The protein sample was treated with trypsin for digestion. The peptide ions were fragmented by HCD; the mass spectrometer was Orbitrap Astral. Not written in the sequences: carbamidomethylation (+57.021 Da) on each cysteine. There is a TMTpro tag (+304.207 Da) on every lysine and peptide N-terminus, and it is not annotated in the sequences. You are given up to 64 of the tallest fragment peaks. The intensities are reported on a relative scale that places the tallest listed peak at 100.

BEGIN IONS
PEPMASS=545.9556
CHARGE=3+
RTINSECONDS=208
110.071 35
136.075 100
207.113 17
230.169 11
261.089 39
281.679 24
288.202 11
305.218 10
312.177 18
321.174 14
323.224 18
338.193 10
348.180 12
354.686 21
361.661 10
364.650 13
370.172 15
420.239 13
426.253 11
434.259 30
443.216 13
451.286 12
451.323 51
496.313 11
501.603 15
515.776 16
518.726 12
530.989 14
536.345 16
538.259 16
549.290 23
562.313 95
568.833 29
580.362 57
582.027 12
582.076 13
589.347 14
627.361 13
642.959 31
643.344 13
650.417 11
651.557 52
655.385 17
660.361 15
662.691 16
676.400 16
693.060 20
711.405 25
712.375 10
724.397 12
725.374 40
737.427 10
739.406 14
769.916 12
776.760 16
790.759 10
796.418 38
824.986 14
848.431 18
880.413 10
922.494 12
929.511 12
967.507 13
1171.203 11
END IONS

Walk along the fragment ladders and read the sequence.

The precursor at m/z 545.9556 with charge 3+ has a neutral mass of 1634.845 Da.

y series, C-terminal residue first, counted from water plus a proton (19.018):
y1 451.323: +432.305 = K(+304.21)
y2 580.362: +129.039 = E
y3 711.405: +131.043 = M
Last y ion to MH+: 924.45 = an unassigned stretch

b series | from N-terminus | start H+ (1.007):
b1 434.259: +433.252 = E with the terminal +304.21
b2 562.313: +128.054 = Q
b3 725.374: +163.061 = Y
b4 796.418: +71.044 = A

Across the two ladders, b 796.418 to the complement of y 711.405: 129.04 = E

Matched to EQYAEMEK, 1634.847 Da calc.

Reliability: firm
Explained peaks: Y immonium at 136.075; y2-H2O²⁺ at 281.679; b1 at 434.259; y1 at 451.323; b2 at 562.313; y2 at 580.362; y3 at 711.405; b3 at 725.374; b4 at 796.418